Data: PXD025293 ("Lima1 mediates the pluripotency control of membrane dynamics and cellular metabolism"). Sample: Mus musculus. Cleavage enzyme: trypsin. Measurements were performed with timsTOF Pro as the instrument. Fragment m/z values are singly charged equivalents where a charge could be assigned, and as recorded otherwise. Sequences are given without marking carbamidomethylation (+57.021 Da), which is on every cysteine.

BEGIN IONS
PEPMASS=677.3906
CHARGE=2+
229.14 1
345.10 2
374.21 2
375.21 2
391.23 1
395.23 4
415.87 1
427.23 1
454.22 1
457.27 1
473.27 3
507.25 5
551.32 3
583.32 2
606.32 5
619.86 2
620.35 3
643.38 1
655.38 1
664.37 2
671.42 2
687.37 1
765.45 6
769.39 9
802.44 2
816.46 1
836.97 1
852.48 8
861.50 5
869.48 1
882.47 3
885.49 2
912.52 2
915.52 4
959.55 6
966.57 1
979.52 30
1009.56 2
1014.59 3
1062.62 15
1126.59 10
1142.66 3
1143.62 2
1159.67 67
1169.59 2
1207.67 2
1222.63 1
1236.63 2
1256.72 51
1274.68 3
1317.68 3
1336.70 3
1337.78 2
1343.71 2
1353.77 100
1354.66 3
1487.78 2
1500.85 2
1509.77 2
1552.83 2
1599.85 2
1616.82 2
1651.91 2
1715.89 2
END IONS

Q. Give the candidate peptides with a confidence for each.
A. PPPPLTISGVFTK (99%)

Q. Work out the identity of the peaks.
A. 395.23 = y3 +FTK; 551.32 = y5 +GV; 852.48 = y8 +TIS; 1062.62 = y10 +PL; 1159.67 = y11 +P; 1256.72 = y12 +P; 959.55 = b10; 1207.67 = b12 +FT; 619.86 = y12-H2O++; 1353.77 = p

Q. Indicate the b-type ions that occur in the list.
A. b10 and b12.

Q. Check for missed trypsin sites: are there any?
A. It has none.

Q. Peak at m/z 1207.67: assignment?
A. m/z 1207.67 corresponds to b12, i.e. the first 12 residues (PPPPLTISGVFT), charge 1+.